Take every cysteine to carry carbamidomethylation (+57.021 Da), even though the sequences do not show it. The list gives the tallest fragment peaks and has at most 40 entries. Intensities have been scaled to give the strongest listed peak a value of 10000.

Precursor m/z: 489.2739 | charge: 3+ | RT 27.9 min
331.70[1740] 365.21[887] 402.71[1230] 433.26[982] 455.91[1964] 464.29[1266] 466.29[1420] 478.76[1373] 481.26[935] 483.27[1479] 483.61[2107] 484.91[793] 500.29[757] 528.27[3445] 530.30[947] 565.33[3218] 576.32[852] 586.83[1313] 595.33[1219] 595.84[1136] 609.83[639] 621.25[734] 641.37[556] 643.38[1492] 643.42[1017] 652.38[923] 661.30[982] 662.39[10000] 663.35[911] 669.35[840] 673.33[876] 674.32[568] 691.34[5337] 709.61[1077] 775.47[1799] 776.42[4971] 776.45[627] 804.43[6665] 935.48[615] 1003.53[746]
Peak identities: 464.29 y4 | 565.33 y5 | 662.39 y6 | 331.70 y6²⁺ | 775.47 y7 | 595.33 y10²⁺ | 433.26 b3 | 691.34 b5 | 804.43 b6 | 402.71 b6²⁺ | 586.83 b10²⁺ | 673.33 b5-H2O | 674.32 b5-NH3 | 663.35 a5 | 776.42 a6 | 483.27 parent-H2O³⁺ | 483.61 parent-NH3³⁺ | 528.27 internal LREE
Best hit: YLREELPTVAFK 0.99
Mods: none; Theoretical neutral mass: 1464.7977 Da; Explained intensity: 70%; Cleavages seen: 7 of 11; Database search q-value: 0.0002; Precursor neutral mass: 1464.800 Da; Stretches of unproven order: Y1-L2, V9-A10, F11-K12

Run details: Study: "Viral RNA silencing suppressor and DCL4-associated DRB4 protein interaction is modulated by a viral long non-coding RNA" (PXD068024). Derived from Nicotiana benthamiana. The sample: material: leaf; treatment: TurboID-EYFP-p14 (bait); extract: streptavidin enrichment of biotinylated proteins; dose: 200 µM biotin; time: 40 h post-infiltration plus 6 h biotin; method: timsTOF Pro 2, DDA. Digested with trypsin.